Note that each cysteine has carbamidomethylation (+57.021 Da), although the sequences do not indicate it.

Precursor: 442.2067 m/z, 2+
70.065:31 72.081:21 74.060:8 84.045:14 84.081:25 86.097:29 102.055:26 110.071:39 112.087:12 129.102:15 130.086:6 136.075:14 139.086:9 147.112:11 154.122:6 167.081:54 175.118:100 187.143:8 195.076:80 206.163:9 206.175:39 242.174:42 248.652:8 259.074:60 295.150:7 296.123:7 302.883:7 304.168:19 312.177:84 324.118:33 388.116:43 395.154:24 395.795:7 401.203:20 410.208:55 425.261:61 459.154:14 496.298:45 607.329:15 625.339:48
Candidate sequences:
  (pyro)-QM(ox)EALHR (99%)
Mods: cyclisation to pyroglutamate on the N-terminus and oxidation on M2 | Calculated mass: 882.4018 Da | Error: -3.3 ppm | Bonds covered: 5 of 6 | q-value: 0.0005 | Protein match: Small ribosomal subunit protein uS2m (Mrps2, Q924T2) | Position in protein: 263-269
Assigned peaks: 84.045 = a1; 86.097 = immonium L/I; 102.055 = immonium E; 110.071 = immonium H; 112.087 = immonium R-17; 175.118 = y1; 195.076 = b2-64; 248.652 = y4(2+); 259.074 = b2; 295.150 = y2-17; 304.168 = y5-18(2+); 312.177 = y2; 324.118 = b3-64; 388.116 = b3; 395.154 = b4-64; 410.208 = prec-64(2+); 425.261 = y3; 459.154 = b4; 496.298 = y4; 607.329 = y5-18; 625.339 = y5

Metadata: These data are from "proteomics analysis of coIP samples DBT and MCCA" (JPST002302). Sample origin: Mus musculus. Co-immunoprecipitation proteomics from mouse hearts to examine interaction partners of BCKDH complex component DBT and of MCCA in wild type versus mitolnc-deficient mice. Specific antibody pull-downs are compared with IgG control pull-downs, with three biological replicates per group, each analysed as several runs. Conditions of this sample: genotype: wild type; treatment: anti-MCCA antibody pull-down. Protease used: trypsin. Peptides were fragmented with HCD and the spectra were recorded on Q Exactive.